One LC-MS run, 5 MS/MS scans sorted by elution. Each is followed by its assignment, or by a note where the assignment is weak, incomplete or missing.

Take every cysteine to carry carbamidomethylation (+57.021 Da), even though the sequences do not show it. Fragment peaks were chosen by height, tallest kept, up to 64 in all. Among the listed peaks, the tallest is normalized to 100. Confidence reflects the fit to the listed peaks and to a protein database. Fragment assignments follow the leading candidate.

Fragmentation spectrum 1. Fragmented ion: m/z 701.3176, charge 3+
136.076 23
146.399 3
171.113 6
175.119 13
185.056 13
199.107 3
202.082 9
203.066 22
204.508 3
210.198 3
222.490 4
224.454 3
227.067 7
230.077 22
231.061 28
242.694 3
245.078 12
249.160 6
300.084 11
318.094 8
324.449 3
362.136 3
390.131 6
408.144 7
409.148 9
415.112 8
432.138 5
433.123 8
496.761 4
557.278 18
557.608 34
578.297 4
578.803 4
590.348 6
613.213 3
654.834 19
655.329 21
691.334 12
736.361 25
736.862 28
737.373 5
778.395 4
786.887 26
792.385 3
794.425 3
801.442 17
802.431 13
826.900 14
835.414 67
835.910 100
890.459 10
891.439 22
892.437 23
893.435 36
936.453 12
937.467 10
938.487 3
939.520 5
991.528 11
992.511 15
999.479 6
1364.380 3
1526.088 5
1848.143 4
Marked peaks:
  175.12 y1
  590.35 y4
  801.44 y6
  938.49 y7
  654.83 y11^2+
  736.36 y12^2+
  786.89 y13^2+
  835.41 y14^2+
  936.45 y16^2+
  231.06 b2
  318.09 b3
  433.12 b4
  826.90 y14-NH3^2+
  300.08 b3-H2O
  415.11 b4-H2O
  613.21 b6-H2O
  203.07 a2
  136.08 imm Y
  736.86 y12^2+ 13C
  835.91 y14^2+ 13C
Matches: {"N(+0.98)DSDPTYGQQGHPNTWKR": "99%"}

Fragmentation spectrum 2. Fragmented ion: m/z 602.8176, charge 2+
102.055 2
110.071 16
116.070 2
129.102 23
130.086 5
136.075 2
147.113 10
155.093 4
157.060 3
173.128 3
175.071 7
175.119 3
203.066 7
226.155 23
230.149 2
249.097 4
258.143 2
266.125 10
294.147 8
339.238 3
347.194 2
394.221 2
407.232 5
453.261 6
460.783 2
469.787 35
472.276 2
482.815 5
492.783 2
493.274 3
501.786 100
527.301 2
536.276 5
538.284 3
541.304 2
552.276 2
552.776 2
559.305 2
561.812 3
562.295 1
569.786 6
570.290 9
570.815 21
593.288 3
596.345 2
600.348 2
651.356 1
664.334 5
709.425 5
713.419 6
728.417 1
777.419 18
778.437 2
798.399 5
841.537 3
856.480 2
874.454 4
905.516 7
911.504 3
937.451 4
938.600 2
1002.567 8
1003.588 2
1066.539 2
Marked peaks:
  147.11 y1
  294.15 y2
  407.23 y3
  536.28 y4
  664.33 y5
  777.42 y6
  905.52 y7
  453.26 y7^2+
  1002.57 y8
  501.79 y8^2+
  559.31 y9^2+
  203.07 b2
  541.30 b5
  798.40 b7
  129.10 y1-H2O
  130.09 y1-NH3
  230.15 y2-CH4SO
  472.28 y4-CH4SO
  713.42 y6-CH4SO
  469.79 y8-CH4SO^2+
  492.78 y8-H2O^2+
  493.27 y8-NH3^2+
  527.30 y9-CH4SO^2+
  175.07 a2
  570.82 prec-CH4SO^2+
  226.16 internal PK
  339.24 internal PKL
  596.35 internal PKLQE
  709.43 internal PKLQEL
  102.06 imm E
Matches: {"SDPKLQELM(+15.99)K": "99%"}

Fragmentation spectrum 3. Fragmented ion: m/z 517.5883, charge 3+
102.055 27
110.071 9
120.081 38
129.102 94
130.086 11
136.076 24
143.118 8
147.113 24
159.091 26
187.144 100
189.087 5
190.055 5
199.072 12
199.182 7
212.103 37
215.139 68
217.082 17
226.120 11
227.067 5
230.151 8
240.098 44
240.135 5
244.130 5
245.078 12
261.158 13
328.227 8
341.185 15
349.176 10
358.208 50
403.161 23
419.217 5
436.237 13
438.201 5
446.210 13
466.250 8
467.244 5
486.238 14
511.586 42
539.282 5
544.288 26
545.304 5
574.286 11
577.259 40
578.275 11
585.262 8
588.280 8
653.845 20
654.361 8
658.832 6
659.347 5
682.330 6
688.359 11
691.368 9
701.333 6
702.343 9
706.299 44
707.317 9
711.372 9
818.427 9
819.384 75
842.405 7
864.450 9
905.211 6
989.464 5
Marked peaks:
  147.11 y1
  261.16 y2
  358.21 y3
  544.29 y4
  691.37 y5
  539.28 y8^2+
  653.85 y10^2+
  245.08 b2
  129.10 y1-H2O
  130.09 y1-NH3
  244.13 y2-NH3
  341.19 y3-NH3
  702.34 y11-H2O^2+
  227.07 b2-H2O
  585.26 b5-H2O
  842.41 b7-H2O
  989.46 b8-H2O
  588.28 b9-H2O^2+
  102.06 a1
  217.08 a2
  511.59 prec-H2O^3+
  120.08 imm F
  159.09 imm W
Matches: {"EDTKEEKFWPNK": "99%"}

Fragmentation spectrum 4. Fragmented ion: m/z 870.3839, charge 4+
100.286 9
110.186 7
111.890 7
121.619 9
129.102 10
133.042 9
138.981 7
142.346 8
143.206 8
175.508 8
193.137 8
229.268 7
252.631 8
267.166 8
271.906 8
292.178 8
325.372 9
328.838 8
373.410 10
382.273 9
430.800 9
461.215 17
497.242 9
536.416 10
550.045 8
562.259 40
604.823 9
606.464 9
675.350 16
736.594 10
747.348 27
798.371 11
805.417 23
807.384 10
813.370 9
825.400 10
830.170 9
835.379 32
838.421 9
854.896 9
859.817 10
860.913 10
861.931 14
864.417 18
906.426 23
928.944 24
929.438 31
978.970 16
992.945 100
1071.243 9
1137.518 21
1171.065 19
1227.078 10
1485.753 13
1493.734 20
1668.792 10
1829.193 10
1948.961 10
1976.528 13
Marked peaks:
  461.22 y4
  562.26 y5
  675.35 y6
  835.38 y7
  906.43 y8
  807.38 b14^2+
  864.42 b15^2+
  992.95 b17^2+
  747.35 b20^3+
  798.37 b14-H2O^2+
Matches: {"KAAEAHVDAHYYEQNEQPTGTCAACITGDNR via the M+1 peak": "90%"}

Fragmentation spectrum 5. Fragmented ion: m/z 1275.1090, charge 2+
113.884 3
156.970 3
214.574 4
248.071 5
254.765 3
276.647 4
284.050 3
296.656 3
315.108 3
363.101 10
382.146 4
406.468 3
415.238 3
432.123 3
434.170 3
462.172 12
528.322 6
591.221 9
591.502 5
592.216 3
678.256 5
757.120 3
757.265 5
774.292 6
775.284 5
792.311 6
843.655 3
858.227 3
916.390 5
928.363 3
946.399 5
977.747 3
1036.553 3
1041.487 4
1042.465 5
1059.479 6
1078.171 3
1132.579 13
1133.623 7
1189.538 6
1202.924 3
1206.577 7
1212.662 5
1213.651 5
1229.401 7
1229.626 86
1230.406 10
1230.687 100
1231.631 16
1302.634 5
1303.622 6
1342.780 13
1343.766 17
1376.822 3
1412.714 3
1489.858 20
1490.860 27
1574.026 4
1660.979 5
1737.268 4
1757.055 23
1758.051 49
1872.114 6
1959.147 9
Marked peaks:
  1132.58 y10
  1229.63 y11
  248.07 b2
  363.10 b3
  462.17 b4
  591.22 b5
  678.26 b6
  928.36 b9-H2O
  434.17 a4
  415.24 internal PGIF
  528.32 internal PGIFL
Matches: {"SCDVESNPGIFLPPGTQAEFNLR via the M+1 peak": "60%", "anything else": "40%"}

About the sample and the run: Species sampled: Homo sapiens. Proteolysis was carried out with trypsin. Fragmented using HCD.